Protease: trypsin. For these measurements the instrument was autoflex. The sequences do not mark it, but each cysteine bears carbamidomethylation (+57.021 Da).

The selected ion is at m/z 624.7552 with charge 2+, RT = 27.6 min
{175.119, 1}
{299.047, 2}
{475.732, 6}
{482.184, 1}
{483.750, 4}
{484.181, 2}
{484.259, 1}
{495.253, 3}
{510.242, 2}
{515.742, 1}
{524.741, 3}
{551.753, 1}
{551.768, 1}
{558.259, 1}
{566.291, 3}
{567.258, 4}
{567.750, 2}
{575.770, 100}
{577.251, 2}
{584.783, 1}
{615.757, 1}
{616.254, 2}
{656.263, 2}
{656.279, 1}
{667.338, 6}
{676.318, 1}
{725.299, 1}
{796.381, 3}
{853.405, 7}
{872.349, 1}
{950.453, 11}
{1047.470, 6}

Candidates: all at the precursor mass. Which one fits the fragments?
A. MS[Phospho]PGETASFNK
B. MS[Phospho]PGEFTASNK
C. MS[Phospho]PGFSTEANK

A, MS[Phospho]PGETASFNK. Looking at matched b and y ions, we get 8 for A, 6 for B and 5 for C.

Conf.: 99%
Matched peaks: b2 (299.047), y9^2+ (475.732), b5-H3PO4 (484.181), y4 (495.253), y10-H3PO4^2+ (510.242), y5 (566.291), y6 (667.338), y7 (796.381), y8 (853.405), y9 (950.453)